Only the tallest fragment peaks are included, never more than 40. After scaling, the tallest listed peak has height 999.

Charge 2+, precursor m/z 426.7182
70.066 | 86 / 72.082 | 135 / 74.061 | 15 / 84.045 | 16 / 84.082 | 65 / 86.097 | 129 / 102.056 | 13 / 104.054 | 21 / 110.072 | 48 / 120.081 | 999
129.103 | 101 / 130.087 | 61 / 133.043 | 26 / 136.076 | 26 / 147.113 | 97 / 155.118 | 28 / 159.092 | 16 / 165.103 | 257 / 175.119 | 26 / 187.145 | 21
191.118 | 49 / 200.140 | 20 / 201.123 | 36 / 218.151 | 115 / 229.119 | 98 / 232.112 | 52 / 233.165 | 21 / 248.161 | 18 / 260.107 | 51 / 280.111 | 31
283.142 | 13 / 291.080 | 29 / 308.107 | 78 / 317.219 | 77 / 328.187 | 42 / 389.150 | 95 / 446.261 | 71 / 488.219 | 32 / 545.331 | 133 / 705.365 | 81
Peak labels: imm V (72.082), imm E-H2O (84.045), imm K-NH3 (84.082), imm E (102.056), imm F (120.081), y1-H2O (129.103), y1-NH3 (130.087), imm C(cam) (133.043), y1 (147.113), y2-H2O (200.140), y2-NH3 (201.123), y2 (218.151), int(VE) (229.119), int(C(+57.02)V-CO) (232.112), int(C(+57.02)V) (260.107), a2 (280.111), b2 (308.107), y3 (317.219), int(VEV) (328.187), int(C(+57.02)VE) (389.150), y4 (446.261), int(C(+57.02)VEV) (488.219), y5 (545.331), y6 (705.365)
Putative peptide: FC(+57.02)VEVAK [confident]
PTMs: carbamidomethylation on C2; Chemical formula: C38H61N9O11S; Mass error: +0.8 ppm; Share of listed intensity explained: 76%; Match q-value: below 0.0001

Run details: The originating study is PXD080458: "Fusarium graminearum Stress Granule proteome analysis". The sample comes from Fusarium graminearum. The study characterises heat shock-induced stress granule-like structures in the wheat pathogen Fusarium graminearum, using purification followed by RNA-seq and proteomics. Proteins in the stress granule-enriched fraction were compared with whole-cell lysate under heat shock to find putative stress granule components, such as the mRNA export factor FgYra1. Recorded for this sample: extract: stress granule-enriched fraction. For digestion, trypsin was used. Spectra from Q Exactive.